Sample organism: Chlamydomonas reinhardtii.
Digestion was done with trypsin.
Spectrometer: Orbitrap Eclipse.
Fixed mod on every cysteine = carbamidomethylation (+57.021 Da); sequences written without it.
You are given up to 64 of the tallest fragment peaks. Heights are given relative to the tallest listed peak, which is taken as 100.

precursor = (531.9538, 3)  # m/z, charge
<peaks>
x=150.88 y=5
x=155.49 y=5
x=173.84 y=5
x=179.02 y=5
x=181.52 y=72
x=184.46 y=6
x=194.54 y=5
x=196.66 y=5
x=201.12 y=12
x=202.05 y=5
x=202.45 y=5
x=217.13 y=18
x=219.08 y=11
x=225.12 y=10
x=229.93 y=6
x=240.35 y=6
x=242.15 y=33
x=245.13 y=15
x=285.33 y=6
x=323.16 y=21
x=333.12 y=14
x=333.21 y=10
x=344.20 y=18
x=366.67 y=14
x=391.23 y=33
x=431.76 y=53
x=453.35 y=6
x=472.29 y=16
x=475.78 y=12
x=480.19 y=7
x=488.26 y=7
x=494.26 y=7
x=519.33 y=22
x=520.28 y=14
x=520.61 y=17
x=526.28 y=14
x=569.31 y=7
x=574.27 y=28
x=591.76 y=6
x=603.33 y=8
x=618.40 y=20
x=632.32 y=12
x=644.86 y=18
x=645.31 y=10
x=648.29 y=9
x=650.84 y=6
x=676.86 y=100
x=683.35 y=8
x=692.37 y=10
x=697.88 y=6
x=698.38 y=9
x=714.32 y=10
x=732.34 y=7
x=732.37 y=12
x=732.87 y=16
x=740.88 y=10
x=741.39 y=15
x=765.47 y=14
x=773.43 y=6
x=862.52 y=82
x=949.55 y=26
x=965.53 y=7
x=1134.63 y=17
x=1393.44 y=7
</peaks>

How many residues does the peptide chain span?
14 amino acid residues.

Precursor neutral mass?
The expression (m/z − 1.00728) × 3 evaluates to 1592.840 Da.

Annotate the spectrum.
217.13: PF-CO internal, 219.08: AM[Oxidation] internal, 225.12: b2-NH3, 242.15: b2, 245.13: PF internal, 333.12: AM[Oxidation]N internal, 344.20: PFV internal, 391.23: y3, 431.76: y7++, 472.29: PFVK internal, 494.26: y13+++, 519.33: y4, 526.28: precursor-NH3+++, 574.27: b5, 618.40: y5, 644.86: y12-CH4SO++, 645.31: b6, 650.84: b12++, 676.86: y12++, 714.32: b7-H2O, 732.34: b7, 732.37: y13-NH3++, 732.87: y13-NH3++ iso1, 740.88: y13++, 741.39: y13++ iso1, 765.47: y6, 862.52: y7, 949.55: y8, 1134.63: y10

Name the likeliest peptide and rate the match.
IQAM[Oxidation]NASPFVKPFK - secure